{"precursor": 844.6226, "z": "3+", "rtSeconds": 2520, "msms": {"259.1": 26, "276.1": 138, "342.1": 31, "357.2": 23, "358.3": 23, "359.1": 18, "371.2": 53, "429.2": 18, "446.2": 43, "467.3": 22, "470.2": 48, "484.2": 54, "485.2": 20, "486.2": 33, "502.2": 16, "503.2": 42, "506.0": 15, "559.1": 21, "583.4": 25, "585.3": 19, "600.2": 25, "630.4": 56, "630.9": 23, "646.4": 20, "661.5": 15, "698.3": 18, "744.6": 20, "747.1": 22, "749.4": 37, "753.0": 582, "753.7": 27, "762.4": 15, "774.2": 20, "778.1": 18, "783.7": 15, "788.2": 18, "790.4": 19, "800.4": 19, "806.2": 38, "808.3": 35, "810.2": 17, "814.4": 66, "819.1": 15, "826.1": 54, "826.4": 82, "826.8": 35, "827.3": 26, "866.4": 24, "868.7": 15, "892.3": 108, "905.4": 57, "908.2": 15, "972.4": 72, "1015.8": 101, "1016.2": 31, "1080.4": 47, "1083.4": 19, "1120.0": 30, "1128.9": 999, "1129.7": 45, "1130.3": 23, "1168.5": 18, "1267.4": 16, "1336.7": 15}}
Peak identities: 814.4 is y13++; 892.3 is y15++; 972.4 is y16++; 1015.8 is y17++; 1080.4 is y18++; 1128.9 is y19++; 753.0 is y19+++; 276.1 is b2; 749.4 is b6; 806.2 is b7; 905.4 is b8; 1267.4 is b11; 808.3 is b14++; 1120.0 is y19-H2O++
Top candidate: DC(+57.02)PESC(+57.02)GVC(+57.02)TTGC(+57.02)MDHDENC(+57.02)K (strong)
Error: -5.0 ppm; Explained intensity: 64%; Bond coverage: 9 of 20; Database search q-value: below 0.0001; Organism: Prymnesium parvum; Order taken from the database: D1-C2, C9-T11, G12-M14, D15-K21

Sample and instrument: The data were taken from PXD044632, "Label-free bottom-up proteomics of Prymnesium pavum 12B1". The specimen is from Prymnesium parvum. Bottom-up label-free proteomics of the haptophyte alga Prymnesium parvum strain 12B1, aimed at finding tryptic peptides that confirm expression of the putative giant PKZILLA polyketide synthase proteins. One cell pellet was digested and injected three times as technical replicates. Sample conditions: strain: 12B1; material: lyophilized cell pellet; extract: tryptic peptides (urea/SDS lysate). Digested with trypsin. Precursors were fragmented using CID; instrument: Orbitrap Fusion. Fragment tolerance: 0.5 m/z.